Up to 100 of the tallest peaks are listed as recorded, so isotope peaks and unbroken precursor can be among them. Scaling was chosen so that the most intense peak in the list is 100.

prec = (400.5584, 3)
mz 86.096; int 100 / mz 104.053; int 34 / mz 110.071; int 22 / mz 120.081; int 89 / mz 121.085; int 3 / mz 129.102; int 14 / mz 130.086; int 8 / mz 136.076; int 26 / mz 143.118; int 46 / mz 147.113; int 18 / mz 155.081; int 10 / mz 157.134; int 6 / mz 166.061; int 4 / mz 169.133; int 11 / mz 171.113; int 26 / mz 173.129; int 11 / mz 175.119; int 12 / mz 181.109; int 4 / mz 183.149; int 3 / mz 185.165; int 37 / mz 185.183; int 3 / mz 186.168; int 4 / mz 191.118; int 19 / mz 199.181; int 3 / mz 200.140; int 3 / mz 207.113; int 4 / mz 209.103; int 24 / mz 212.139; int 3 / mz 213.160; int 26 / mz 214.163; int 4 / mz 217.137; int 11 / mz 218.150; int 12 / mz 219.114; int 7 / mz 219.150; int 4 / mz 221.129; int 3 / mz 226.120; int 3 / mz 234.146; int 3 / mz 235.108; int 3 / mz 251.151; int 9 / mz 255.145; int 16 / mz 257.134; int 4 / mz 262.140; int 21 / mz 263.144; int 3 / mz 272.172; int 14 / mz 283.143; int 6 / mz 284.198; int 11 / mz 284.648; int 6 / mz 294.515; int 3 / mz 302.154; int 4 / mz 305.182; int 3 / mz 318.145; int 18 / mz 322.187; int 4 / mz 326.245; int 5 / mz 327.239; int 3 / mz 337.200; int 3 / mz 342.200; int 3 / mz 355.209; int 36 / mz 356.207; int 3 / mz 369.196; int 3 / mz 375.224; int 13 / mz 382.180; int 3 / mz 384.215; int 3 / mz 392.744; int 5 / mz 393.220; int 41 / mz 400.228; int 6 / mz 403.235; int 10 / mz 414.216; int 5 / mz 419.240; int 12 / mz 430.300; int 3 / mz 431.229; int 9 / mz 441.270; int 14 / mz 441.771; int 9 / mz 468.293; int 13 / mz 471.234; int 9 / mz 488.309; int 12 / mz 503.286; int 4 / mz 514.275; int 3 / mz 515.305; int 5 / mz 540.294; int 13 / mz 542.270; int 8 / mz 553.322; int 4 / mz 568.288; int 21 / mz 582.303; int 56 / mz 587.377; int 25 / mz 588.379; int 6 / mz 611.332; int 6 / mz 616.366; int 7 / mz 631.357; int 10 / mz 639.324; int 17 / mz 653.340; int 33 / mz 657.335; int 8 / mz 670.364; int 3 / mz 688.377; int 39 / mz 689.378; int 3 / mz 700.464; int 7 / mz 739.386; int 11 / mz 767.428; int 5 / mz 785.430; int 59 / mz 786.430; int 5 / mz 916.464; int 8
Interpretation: IGIMPGYIHAK
How sure: secure, 99%
Alternatives: none
Modified residues: none
Molecular formula: C56H90N14O13S
Monoisotopic mass: 1198.6533 Da
Intensity explained: 47%
Bonds covered: 9 of 10
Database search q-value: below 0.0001
Protein match: Succinate--CoA ligase [ADP-forming] subunit alpha, mitochondrial (SCSA, A0A125YS60)
Residues: 172-182
Neutral mass: 1198.653 Da
Residues whose order the peaks leave open: I1-G2
Labelled peaks: 86.096 (imm. L/I), 104.053 (imm. M), 110.071 (imm. H), 129.102 (y1-H2O), 130.086 (y1-NH3), 136.076 (imm. Y), 143.118 (a2), 147.113 (y1), 171.113 (b2), 200.140 (y2-H2O), 218.150 (y2), 284.198 (b3), 302.154 (int(GIM)), 318.145 (int(PGY)), 322.187 (int(IHA)), 337.200 (y3-H2O), 355.209 (y3), 393.220 (y7²⁺), 414.216 (int(YIH)), 431.229 (int(PGYI)), 468.293 (y4), 471.234 (int(GYIH)), 568.288 (int(PGYIH)), 631.357 (y5), 639.324 (int(PGYIHA)), 688.377 (y6), 689.378 (y6 iso1), 785.430 (y7), 786.430 (y7 iso1), 916.464 (y8)

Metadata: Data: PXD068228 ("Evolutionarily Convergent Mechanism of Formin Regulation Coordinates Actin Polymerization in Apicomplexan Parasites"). Sample from Toxoplasma gondii ME49. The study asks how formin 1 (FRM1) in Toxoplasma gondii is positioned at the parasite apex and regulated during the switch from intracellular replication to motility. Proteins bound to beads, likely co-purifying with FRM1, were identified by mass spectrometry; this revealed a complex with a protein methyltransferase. Conditions of this sample: strain: ME49; extract: in-gel tryptic digest. The digesting enzyme was trypsin. Instrument of acquisition: Orbitrap Eclipse.